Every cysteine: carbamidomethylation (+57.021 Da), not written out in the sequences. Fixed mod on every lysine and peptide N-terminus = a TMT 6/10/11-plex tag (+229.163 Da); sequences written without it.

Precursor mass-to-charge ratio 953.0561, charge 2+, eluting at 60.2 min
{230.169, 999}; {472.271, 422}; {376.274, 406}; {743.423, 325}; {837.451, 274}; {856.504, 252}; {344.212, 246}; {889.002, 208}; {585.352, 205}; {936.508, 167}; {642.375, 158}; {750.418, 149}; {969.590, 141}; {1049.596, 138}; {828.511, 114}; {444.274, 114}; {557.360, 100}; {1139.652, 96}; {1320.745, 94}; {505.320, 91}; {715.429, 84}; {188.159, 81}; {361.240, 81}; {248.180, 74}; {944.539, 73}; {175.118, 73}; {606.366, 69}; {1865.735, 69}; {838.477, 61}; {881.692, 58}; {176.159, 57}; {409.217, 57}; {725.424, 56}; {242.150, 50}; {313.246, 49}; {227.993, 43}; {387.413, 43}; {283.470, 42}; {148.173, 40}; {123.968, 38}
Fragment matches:
376.274 → y1 +K
505.320 → y2 +E
606.366 → y3 +T
750.418 → y5 +GS
837.451 → y6 +S
936.508 → y7 +V
1049.596 → y8 +I
1320.745 → y11 +GTI
344.212 → b1 +N
472.271 → b2 +Q
585.352 → b3 +L
642.375 → b4 +G
743.423 → b5 +T
856.504 → b6 +I
969.590 → b7 +I
725.424 → b5-18
444.274 → a2
557.360 → a3
715.429 → a5
828.511 → a6
944.539 → parent-17^2
242.150 → internal QL
230.169 → intact tag
Candidate: NQLGTIIVSGSTEK
Probability: 99%
Other possibilities: nothing close
Mods: only the fixed ones | Precursor mass error: -0.4 ppm | Explained intensity: 80% | Observed mass: 1904.098 Da | Specificity: one end was not made by the enzyme | Order taken from the database: G10-S11

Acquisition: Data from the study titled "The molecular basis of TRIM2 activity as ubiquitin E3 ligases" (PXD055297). The study's record names Homo sapiens and Mus musculus. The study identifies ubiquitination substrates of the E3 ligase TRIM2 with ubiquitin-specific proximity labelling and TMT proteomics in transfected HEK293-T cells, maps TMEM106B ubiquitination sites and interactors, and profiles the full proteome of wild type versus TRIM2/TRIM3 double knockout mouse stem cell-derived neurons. Experimental condition: method: TMT isobaric labelling, high pH reversed-phase fractionation, nanoLC-MS/MS DDA; fraction: fraction 3. Digestion enzyme: trypsin. The technique used to fragment the peptides was HCD.